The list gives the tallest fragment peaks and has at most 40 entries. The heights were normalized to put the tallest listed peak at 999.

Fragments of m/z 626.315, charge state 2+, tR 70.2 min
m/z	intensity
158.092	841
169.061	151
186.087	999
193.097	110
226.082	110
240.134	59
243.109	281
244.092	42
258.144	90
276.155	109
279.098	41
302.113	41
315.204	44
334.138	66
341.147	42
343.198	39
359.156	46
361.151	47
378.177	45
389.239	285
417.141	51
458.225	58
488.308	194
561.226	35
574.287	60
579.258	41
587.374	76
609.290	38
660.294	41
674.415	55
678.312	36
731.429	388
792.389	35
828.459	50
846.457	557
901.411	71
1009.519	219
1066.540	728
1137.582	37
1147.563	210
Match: NAGYDGSVVLEK
ID confidence: 99%
Competing matches: none in contention
Calculated mass: 1250.6143 Da | Matched intensity: 80% | Bonds covered: 9 of 11 | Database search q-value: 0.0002 | Measured neutral mass: 1250.615 Da | Order not shown by the fragments: G6-S7, E11-K12
Ion assignments:
158.092	841	a2
169.061	151	b2-NH3
186.087	999	b2
193.097	110	none
226.082	110	b3-NH3
240.134	59	none
243.109	281	b3
244.092	42	none
258.144	90	y2-H2O
276.155	109	y2
279.098	41	internal-YD
302.113	41	none
315.204	44	none
334.138	66	none
341.147	42	none
343.198	39	internal-GSVV
359.156	46	internal-DGSV
361.151	47	none
378.177	45	none
389.239	285	y3
417.141	51	none
458.225	58	none
488.308	194	y4
561.226	35	none
574.287	60	none
579.258	41	none
587.374	76	y5
609.290	38	none
660.294	41	none
674.415	55	none
678.312	36	none
731.429	388	y7
792.389	35	none
828.459	50	none
846.457	557	y8
901.411	71	none
1009.519	219	y9
1066.540	728	y10
1137.582	37	y11
1147.563	210	none

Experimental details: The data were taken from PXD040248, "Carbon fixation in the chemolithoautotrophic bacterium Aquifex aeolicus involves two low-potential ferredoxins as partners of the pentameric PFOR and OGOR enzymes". The sample under study is from Aquifex aeolicus. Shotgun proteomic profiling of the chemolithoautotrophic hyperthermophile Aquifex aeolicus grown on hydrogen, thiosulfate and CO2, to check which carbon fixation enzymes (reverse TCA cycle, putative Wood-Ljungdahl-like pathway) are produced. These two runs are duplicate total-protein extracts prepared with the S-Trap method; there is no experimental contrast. Sample conditions: strain: VF5; material: cells; medium: SME mineral medium with thiosulfate under H2/CO2; time: late exponential phase; extract: total protein extract (5% SDS), S-Trap digestion. Cleaved with trypsin. Recorded with HCD fragmentation (instrument: Q Exactive).